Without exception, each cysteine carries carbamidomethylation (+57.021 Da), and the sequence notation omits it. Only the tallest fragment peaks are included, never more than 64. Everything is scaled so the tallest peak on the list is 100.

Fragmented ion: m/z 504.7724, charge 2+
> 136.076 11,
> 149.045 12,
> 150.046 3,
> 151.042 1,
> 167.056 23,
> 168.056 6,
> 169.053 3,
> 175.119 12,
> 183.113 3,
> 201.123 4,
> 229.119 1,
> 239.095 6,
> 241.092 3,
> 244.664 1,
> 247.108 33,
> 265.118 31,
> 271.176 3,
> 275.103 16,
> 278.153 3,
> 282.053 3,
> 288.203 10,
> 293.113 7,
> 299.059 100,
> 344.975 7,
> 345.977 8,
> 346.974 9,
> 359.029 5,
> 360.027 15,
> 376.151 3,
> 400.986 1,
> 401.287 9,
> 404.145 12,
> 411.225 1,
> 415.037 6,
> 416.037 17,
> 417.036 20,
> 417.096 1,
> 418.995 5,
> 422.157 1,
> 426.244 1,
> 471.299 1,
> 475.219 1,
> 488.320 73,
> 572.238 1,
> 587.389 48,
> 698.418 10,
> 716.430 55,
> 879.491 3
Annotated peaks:
mz,ion
175.119,y1 +R
288.203,y2 +I
401.287,y3 +L
488.320,y4 +S
244.664,y4++
587.389,y5 +V
716.430,y6 +E
879.491,y7 +Y
293.113,b2 +EY
422.157,b3 +E
271.176,y2-NH3
698.418,y6-H2O
275.103,b2-H2O
404.145,b3-H2O
265.118,a2
183.113,int. SL-H2O
201.123,int. SL
229.119,int. EV
136.076,immonium Y
ID: EYEVSLIR
Estimated confidence: near certain
Alternatives: none
Formula: C45H73N11O15; Monoisotopic mass: 1007.5288 Da; Precursor mass error: +1.5 ppm; Measured neutral mass: 1007.530 Da

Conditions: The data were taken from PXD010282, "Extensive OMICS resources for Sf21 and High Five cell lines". Organisms in this study: Spodoptera frugiperda and Trichoplusia ni. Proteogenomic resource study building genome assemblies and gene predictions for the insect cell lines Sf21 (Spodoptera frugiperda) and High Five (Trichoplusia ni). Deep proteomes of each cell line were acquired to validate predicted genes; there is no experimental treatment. Experimental condition: strain: High Five; material: cells; extract: tryptic peptides, high pH reversed-phase prefractionated; method: MaxQuant Andromeda peak list, HCD FTMS. Proteins were digested with trypsin. Fragment peaks have been charge-reduced to 1+ wherever their charge could be determined.